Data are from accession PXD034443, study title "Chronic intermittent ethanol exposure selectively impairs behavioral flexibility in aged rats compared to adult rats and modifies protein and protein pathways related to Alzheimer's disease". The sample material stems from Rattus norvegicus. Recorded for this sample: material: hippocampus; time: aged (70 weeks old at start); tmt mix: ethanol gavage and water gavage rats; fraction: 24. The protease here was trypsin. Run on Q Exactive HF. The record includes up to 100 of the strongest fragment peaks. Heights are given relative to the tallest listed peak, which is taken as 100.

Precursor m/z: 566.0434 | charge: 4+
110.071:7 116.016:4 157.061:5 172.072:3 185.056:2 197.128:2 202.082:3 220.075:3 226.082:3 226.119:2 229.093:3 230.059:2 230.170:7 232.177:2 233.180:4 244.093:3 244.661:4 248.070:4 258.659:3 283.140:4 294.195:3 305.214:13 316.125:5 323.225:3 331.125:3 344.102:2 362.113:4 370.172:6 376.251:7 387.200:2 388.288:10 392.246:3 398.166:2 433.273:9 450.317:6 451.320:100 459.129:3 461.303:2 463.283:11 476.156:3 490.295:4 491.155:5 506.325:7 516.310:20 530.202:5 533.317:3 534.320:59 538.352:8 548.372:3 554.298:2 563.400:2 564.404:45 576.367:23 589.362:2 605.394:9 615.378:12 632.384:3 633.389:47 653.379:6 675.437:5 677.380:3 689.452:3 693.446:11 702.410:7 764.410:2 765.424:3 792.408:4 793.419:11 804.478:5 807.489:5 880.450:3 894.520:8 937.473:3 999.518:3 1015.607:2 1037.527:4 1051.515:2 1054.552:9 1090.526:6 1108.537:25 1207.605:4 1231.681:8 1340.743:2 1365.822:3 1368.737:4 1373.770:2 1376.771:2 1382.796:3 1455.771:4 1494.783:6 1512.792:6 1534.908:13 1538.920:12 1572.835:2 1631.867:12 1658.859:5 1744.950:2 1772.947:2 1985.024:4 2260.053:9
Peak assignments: 451.320 is y1+ | 564.404 is y2+ | 693.446 is y3+ | 807.489 is y4+ | 894.520 is y5+ | 1054.552 is y6+ | 376.251 is b1+ | 433.273 is b2+ | 534.320 is b3+ | 633.389 is b4+ | 793.419 is b5+ | 880.450 is b6+ | 937.473 is b7+ | 1051.515 is b8+ | 1108.537 is b9+ | 1207.605 is b10+ | 675.437 is y3-H2O+ | 1037.527 is y6-NH3+ | 516.310 is b3-H2O+ | 615.378 is b4-H2O+ | 1090.526 is b9-H2O+ | 506.325 is a3+ | 605.394 is a4+ | 765.424 is a5+ | 172.072 is int GN | 202.082 is int SN | 220.075 is int C[Carbamidomethyl]S-CO | 226.082 is int NE-H2O | 229.093 is int GNG | 230.059 is int C[Carbamidomethyl]S-H2O | 244.093 is int NE | 248.070 is int C[Carbamidomethyl]S | 316.125 is int SGNG | 331.125 is int SNE | 344.102 is int C[Carbamidomethyl]SN-H2O | 362.113 is int C[Carbamidomethyl]SN | 491.155 is int C[Carbamidomethyl]SNE | 305.214 is whole tag
Proposed peptides:
1. [TMTpro]-AGTVC[Carbamidomethyl]SGNGVC[Carbamidomethyl]SNELK[TMTpro]	99%
Mods: a TMTpro tag on the N-terminus, carbamidomethylation on C5, carbamidomethylation on C11 and a TMTpro tag on K16
Share of listed intensity explained: 62%
Bonds covered: 15 of 15
Precursor neutral mass: 2260.144 Da
Residues the ladder does not order: none